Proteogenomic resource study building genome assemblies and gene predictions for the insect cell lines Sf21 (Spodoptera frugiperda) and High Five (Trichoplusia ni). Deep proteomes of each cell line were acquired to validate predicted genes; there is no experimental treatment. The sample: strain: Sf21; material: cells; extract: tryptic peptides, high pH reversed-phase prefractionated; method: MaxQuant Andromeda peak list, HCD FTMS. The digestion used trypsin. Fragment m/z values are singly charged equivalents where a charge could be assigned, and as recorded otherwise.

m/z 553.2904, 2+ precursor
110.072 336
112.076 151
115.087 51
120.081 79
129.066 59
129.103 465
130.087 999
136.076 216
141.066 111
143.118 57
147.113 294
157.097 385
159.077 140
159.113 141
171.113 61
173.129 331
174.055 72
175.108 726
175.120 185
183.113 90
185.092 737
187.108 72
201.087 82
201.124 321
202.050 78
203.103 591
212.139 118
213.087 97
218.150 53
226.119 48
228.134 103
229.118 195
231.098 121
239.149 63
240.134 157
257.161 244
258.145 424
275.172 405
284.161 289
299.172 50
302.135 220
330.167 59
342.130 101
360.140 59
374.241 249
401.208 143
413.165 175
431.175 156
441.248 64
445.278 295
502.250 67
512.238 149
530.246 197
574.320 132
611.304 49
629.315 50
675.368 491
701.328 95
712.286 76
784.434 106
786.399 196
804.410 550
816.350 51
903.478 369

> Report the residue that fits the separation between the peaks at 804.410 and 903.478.
Observed difference: 99.068. Matching residue: valine (V). Residue mass: 99.068.

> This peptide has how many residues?
It contains 10 residues.

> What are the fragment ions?
mz,ion
147.113,y1 +K
275.172,y2 +Q
374.241,y3 +V
445.278,y4 +A
574.320,y5 +E
675.368,y6 +T
804.410,y7 +E
903.478,y8 +V
203.103,b2 +TT
129.103,y1-H2O
130.087,y1-NH3
257.161,y2-H2O
258.145,y2-NH3
786.399,y7-H2O
185.092,b2-H2O
284.161,b3-H2O
175.108,a2
143.118,int. AV-CO
171.113,int. AV
173.129,int. TV-CO
183.113,int. TV-H2O
201.087,int. EA
201.124,int. TV
213.087,int. ET-H2O
228.134,int. VQ
229.118,int. VE
231.098,int. ET
299.172,int. AVQ
302.135,int. TEA
330.167,int. TVE
342.130,int. ETE-H2O
360.140,int. ETE
431.175,int. ETEA

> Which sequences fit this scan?
TTVETEAVQK
Estimated confidence: very strong
Next best: nothing close

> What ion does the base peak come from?
The ion observed at m/z 130.087 is y1-NH3. It represents the last residue (K), charge 1+ after loss of ammonia.

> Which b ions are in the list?
b2.